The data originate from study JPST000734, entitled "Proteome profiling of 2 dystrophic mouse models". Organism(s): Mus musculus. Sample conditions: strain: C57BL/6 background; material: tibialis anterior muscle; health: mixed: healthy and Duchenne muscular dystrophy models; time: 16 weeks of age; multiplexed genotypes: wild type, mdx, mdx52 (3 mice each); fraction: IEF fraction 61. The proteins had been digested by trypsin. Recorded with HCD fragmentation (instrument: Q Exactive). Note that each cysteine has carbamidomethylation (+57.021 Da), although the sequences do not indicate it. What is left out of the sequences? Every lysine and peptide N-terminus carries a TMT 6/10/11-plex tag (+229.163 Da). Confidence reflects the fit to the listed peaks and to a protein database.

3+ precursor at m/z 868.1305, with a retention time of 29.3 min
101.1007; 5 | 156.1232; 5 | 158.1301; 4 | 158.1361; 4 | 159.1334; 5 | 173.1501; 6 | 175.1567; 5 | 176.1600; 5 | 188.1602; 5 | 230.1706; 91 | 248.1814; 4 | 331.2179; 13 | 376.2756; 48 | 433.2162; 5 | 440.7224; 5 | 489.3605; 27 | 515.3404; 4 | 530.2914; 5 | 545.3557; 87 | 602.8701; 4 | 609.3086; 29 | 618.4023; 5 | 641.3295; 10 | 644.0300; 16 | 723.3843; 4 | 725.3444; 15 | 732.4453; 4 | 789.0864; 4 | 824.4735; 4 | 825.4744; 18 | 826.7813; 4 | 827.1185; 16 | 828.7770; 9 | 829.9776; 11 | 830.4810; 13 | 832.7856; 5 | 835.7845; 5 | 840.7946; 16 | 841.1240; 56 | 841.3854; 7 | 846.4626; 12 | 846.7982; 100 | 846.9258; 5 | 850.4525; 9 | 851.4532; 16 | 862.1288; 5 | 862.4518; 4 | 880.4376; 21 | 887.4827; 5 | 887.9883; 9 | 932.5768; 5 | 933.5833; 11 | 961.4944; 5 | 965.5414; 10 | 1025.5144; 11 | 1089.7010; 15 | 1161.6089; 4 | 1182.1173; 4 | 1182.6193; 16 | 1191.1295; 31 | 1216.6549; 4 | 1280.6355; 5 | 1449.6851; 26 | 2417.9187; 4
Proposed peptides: {"TYDRDNSGM(ox)IDKNELK": 0.99}
Modified residues: oxidation on M9
Molecular formula: C102[13C]12H187N26[15N]3O37S
Precursor error: +0.8 ppm
Matched intensity: 52%
Cleavages seen: 9 of 15
From protein: Programmed cell death protein 6 (Pdcd6, P12815)
Residues: 101-116
Species: Mus musculus
Fragment ions:
| m/z | ion |
|---|---|
| 376.2756 | y1 |
| 489.3605 | y2 |
| 618.4023 | y3 |
| 732.4453 | y4 |
| 1089.7010 | y5 |
| 545.3557 | y5^2 |
| 602.8701 | y6^2 |
| 331.2179 | b1 |
| 609.3086 | b3 |
| 880.4376 | b5 |
| 440.7224 | b5^2 |
| 1449.6851 | b11-CH4SO |
| 846.7982 | precursor-CH4SO^3 |
| 862.1288 | precursor-H2O^3 |
| 862.4518 | precursor-NH3^3 |
| 230.1706 | tag ion |